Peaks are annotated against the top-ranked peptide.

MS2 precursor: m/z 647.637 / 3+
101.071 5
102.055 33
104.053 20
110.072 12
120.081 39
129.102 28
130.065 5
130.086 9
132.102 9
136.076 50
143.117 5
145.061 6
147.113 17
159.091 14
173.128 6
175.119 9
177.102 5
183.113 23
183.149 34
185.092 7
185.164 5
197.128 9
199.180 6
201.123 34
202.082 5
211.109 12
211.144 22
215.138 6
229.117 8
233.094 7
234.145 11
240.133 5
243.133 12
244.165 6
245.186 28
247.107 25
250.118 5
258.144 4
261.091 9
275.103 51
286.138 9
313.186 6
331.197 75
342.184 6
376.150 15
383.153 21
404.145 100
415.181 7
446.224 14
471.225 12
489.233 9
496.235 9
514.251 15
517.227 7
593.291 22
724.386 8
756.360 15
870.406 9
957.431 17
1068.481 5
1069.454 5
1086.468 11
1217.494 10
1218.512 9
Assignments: 102.055 -> a1; 104.053 -> imm M; 120.081 -> imm F; 129.102 -> y1-H2O; 130.086 -> y1-NH3; 136.076 -> imm Y; 147.113 -> y1; 183.149 -> LP-CO internal; 185.092 -> PS internal; 201.123 -> a2; 202.082 -> SN internal; 211.109 -> b2-H2O; 211.144 -> LP internal; 229.117 -> b2; 233.094 -> ME-CO internal; 234.145 -> y2; 261.091 -> ME internal; 286.138 -> N(deam)GL internal; 313.186 -> y3-H2O; 331.197 -> y3; 342.184 -> PIM internal; 383.153 -> b4-H2O; 446.224 -> y4; 471.225 -> PIME internal; 496.235 -> b5-H2O; 514.251 -> b5; 593.291 -> y5; 724.386 -> b7; 756.360 -> y6; 870.406 -> y7; 957.431 -> y8; 1069.454 -> y9-NH3; 1086.468 -> y9
Sequence: EVN(deam)GLPIMESNYFDPSK - 0.95
Chemical formula: C86H129N19O30S | Calculated mass: 1939.8873 Da | Intensity explained: 59% | Cleavages seen: 12 of 16 | Protein match: NADH dehydrogenase [ubiquinone] 1 beta subcomplex subunit 11, mitochondrial (Ndufb11, O09111) | Organism: Mus musculus | Order taken from the database: E1-V2, N3-L5, P6-I7

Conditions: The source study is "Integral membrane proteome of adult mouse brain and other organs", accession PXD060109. Sample organism: Mus musculus. Sample details: genotype: wild type; material: heart; extract: integral membrane fraction (carbonate-extracted); time: adult. The digesting enzyme was trypsin.